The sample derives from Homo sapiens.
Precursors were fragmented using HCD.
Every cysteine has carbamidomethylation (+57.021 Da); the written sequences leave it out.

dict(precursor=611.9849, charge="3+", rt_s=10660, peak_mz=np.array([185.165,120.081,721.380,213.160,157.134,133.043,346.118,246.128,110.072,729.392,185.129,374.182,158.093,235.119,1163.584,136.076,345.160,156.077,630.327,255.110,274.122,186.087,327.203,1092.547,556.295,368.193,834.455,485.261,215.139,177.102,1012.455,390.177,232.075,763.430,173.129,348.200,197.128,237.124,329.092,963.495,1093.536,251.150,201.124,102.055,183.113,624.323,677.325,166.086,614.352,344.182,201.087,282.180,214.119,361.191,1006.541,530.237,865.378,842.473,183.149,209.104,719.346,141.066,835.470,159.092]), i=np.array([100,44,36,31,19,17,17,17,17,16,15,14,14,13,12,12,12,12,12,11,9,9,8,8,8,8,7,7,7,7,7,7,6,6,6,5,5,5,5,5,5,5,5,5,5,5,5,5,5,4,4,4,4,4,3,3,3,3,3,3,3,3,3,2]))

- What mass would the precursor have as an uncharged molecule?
  1832.933 Da, calculated as (m/z − 1.00728) × 3.

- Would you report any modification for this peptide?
  No modification to report.

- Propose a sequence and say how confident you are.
  LVNACLAEELPHIHAF
Estimated confidence: 99%

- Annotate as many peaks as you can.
  y1	166.09
y2	237.12
y3	374.18
y5	624.32
y6	721.38
y6^2	361.19
y7	834.46
y8	963.50
y9	1092.55
y10	1163.58
b2	213.16
b3	327.20
a2	185.17
int LA-CO	157.13
int NA-CO	158.09
int LA	185.13
int NA	186.09
int AE	201.09
int HA	209.10
int VN	214.12
int AC	232.08
int PH	235.12
int CL-CO	246.13
int HI	251.15
int CL	274.12
int ACL	345.16
int NAC	346.12
int LPH	348.20
int PHIH	485.26
int PHIHA	556.30
imm(E)	102.06
imm(H)	110.07
imm(F)	120.08
imm(C(cam))	133.04

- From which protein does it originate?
  BolA-like protein 2 (BOLA2, Q9H3K6), residues 55 to 70.

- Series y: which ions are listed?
  y1, y2, y3, y5, y6, y7, y8, y9 and y10.

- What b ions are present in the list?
  b2 and b3.

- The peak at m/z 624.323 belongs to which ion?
  m/z 624.323 is assigned as y5, that is, the last 5 residues (HIHAF), charge 1+.